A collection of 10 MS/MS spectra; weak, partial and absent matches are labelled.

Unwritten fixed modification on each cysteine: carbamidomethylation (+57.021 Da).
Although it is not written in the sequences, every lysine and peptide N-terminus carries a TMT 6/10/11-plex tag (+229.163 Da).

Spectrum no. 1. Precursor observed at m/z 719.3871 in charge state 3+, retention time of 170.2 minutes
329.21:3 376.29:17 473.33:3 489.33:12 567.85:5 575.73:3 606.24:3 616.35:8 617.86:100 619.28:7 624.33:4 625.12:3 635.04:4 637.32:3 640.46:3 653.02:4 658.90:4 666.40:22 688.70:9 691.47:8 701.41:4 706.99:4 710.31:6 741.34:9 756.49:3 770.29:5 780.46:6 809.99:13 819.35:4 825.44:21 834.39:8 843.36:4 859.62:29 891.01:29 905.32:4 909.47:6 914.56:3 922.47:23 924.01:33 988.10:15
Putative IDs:
#1 YELELKPTGEVEQY (0.99)
Mods: only the fixed ones
Peak assignments: {"b6++": 617.86, "b12++": 924.01, "b11++ or b5-H2O": 859.62, "y8": 922.47, "b7++": 666.40, "y7": 825.44, "b13++": 988.10, "b10++": 809.99, "y9++": 640.46}

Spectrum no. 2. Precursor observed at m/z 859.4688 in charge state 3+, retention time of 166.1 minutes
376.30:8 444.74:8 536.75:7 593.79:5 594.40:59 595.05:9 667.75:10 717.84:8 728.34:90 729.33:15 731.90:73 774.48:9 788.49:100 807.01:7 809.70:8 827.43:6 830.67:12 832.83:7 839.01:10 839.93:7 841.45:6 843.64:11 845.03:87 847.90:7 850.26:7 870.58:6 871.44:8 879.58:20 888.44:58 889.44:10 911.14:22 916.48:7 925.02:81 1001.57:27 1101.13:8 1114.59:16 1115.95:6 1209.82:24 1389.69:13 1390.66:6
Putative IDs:
#1 DLKQEDFQLLCPD[-18.0106]GTK (0.45)
#2 DLKQEDFQLLCPDGT[-18.0106]K (0.40)
Peak assignments for the leading candidate: {"b9++": 788.49, "y5": 728.34, "b10++": 845.03, "b11++": 925.02, "b8++": 731.90, "b6++": 594.40, "y6": 888.44, "y7": 1001.57, "y8": 1114.59, "y5 isotope": 729.33, "y10": 1389.69, "y6 isotope": 889.44, "b7++": 667.75, "b15++": 1101.13, "y1": 376.30, "y6++": 444.74, "y6-NH3": 871.44, "b5++": 536.75, "y10 isotope": 1390.66}

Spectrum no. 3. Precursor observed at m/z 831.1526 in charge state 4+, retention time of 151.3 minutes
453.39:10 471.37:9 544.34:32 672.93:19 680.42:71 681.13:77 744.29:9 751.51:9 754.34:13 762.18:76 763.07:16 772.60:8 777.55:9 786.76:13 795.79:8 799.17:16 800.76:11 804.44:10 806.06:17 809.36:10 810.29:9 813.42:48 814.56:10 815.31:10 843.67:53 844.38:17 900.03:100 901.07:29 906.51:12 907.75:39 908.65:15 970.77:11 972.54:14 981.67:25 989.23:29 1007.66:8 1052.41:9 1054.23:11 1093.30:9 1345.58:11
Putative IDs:
#1 DAGAPTYM[+15.9949]YEYQYYPSFSSPQRPK selected as M+1 (0.90)
Mods: oxidation on M8
Peak assignments: {"b13++": 900.03, "y11++": 762.18, "y10++": 680.42, "y12++": 843.67, "y13++": 907.75, "b4": 544.34, "y14++": 989.23, "b14++": 981.67, "b14-H2O++": 972.54, "b12-H2O++": 809.36, "b7++": 453.39, "b8": 1052.41, "y6++": 471.37}

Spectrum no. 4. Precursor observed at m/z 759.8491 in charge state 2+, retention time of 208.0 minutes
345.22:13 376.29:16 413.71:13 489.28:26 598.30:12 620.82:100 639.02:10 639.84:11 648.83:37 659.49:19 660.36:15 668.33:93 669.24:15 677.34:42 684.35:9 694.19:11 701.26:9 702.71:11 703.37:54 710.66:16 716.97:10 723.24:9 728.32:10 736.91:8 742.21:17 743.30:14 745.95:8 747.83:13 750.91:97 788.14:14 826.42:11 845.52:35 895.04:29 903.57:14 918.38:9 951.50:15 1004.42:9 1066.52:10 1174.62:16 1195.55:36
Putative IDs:
#1 WVDGTDYETGF (0.99)
Mods: only the fixed ones
Peak assignments: {"parent-H2O++": 750.91, "b8": 1195.55, "a4": 659.49, "b6": 903.57, "y5-H2O": 598.30, "b7": 1066.52, "y9": 1004.42}

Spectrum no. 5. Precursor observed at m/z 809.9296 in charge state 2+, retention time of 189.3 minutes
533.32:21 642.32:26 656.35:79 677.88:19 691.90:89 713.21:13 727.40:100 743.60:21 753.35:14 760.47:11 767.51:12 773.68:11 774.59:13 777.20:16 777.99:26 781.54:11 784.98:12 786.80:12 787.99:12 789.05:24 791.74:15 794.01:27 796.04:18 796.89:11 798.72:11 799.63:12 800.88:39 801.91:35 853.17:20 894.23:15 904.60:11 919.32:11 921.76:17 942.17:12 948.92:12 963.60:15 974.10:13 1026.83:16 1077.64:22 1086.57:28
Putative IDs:
#1 FGVPLGYGGPHAAF (0.99)
Mods: only the fixed ones
Peak assignments: {"b13++": 727.40, "b12++": 691.90, "y7": 656.35, "parent-H2O++": 800.88, "y11": 1086.57, "b9": 1077.64, "b3": 533.32, "b5": 743.60, "b7": 963.60}

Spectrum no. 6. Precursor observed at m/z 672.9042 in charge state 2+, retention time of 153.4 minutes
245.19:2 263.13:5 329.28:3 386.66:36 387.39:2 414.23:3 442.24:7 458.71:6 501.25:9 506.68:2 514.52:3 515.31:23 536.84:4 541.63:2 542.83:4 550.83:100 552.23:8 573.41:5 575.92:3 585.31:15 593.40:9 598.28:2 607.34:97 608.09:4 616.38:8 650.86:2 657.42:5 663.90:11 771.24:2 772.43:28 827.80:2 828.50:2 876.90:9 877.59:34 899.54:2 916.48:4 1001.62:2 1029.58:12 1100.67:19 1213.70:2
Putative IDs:
#1 RTAVDSGIALL (0.99)
Mods: only the fixed ones
Peak assignments: {"b9++": 550.83, "b10++": 607.34, "b5++": 386.66, "b5": 772.43, "b8++": 515.31, "b9": 1100.67, "b8": 1029.58, "parent-H2O++": 663.90, "b7++": 458.71, "y6": 573.41, "b4": 657.42, "b7": 916.48, "b7-NH3": 899.54, "y2": 245.19, "b10": 1213.70}

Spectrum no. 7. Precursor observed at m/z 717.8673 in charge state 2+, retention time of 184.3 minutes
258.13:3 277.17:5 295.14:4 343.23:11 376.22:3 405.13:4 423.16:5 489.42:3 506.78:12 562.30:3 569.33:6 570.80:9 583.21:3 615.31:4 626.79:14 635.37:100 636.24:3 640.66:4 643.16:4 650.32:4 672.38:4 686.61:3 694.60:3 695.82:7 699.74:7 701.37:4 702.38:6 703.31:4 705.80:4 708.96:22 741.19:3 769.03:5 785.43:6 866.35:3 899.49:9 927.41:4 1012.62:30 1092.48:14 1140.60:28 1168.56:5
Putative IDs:
#1 LPESENLQEF (0.99)
Mods: only the fixed ones
Peak assignments: {"b7": 1012.62, "b8": 1140.60, "parent-H2O++": 708.96, "y9": 1092.48, "b1": 343.23, "b6": 899.49, "b3": 569.33, "b5": 785.43, "y3": 423.16, "y2-H2O": 277.17, "y5": 650.32, "y3-H2O": 405.13, "y2": 295.14, "y7": 866.35}

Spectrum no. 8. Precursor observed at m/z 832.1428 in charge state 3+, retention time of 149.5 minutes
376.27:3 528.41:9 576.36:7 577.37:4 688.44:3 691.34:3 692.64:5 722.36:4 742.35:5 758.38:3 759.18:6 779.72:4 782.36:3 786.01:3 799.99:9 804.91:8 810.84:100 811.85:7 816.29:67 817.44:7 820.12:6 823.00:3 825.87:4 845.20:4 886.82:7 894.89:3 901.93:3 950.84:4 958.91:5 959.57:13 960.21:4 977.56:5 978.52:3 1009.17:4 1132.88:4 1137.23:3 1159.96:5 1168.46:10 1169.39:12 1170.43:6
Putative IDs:
#1 LLLKEPMTVSSDQM[+15.9949]AK (0.75)
Peak assignments: {"b5++": 528.41, "y3-H2O": 576.36, "y4": 722.36, "y1": 376.27, "b10++": 786.01}

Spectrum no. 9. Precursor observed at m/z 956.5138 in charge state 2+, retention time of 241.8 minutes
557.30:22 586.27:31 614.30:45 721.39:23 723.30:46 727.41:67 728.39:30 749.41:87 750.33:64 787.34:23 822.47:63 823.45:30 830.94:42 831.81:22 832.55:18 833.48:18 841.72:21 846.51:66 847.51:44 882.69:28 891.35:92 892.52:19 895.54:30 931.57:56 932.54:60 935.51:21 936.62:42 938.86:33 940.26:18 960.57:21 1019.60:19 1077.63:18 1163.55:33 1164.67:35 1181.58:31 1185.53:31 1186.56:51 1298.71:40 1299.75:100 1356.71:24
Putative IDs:
#1 LENYPIPELGPNDVL (0.90)
Mods: only the fixed ones
Peak assignments: {"b4": 749.41, "y7": 727.41, "b5": 846.51, "a6": 931.57, "y6": 614.30, "b5 isotope": 847.51, "b9": 1298.71, "y11": 1163.55, "b3": 586.27, "b8": 1185.53, "y7 isotope": 728.39, "a4": 721.39, "y5": 557.30, "y9-H2O": 935.51}

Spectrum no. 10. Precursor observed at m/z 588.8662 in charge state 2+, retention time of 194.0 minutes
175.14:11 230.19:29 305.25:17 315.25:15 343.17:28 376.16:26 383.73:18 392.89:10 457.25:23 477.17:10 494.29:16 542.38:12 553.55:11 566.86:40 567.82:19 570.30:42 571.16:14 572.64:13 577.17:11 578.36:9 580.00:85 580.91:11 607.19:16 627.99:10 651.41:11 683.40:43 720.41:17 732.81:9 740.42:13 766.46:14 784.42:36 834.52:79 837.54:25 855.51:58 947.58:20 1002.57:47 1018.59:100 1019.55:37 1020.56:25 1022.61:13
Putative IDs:
#1 LNILTAFR (0.99)
Mods: only the fixed ones
Peak assignments: {"parent-H2O++": 580.00, "y7": 834.52, "b6": 855.51, "b7": 1002.57, "b4": 683.40, "b3": 570.30, "b5": 784.42, "b1": 343.17, "y3-NH3": 376.16, "b6-H2O": 837.54, "b2": 457.25, "y6": 720.41, "y5": 607.19, "y4": 494.29, "a1": 315.25, "b3 isotope": 571.16, "b5-H2O": 766.46, "a3": 542.38, "y1": 175.14, "y4-NH3": 477.17}

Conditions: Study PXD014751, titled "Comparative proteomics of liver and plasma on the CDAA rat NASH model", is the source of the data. Origin (species): Rattus norvegicus. Recorded for this sample: strain: Han Wistar (RjHan:WI); time: 12 weeks on diet; diet: CDAA and CSAA animals mixed in one TMT plex. The digesting enzyme was trypsin. Peptides were fragmented with CID and the spectra were recorded on Orbitrap Fusion Lumos. Fragment tolerance: 0.5 m/z.